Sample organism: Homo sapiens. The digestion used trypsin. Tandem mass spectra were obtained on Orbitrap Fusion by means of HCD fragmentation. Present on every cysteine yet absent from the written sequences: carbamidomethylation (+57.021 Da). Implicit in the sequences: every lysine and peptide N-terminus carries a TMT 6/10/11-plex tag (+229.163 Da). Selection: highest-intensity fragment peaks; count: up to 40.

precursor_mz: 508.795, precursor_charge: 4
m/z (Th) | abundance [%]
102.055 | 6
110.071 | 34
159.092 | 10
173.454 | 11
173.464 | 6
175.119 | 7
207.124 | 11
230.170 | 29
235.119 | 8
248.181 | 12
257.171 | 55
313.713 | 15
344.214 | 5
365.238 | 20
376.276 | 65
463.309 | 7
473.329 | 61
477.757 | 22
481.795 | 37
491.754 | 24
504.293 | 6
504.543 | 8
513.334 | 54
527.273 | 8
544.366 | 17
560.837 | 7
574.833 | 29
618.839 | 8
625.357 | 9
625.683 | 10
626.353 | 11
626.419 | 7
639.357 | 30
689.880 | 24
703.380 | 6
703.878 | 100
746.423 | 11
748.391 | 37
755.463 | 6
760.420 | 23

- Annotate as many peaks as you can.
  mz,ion
376.276,y1+ +K
513.334,y2+ +H
257.171,y2++
626.419,y3+ +I
313.713,y3++
755.463,y4+ +E
344.214,b1+ +N
481.795,b5++
574.833,b6++ +W
639.357,b7++ +E
703.878,b8++ +E
760.420,b9++ +I
504.293,precursor-H2O++++
504.543,precursor-NH3++++
102.055,E immonium
110.071,H immonium
159.092,W immonium
230.170,whole tag

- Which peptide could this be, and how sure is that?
  1. NFGGKWEEIHK, 0.99

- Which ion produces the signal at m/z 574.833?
  m/z 574.833 represents b6++, namely the first 6 residues (NFGGKW), charge 2+.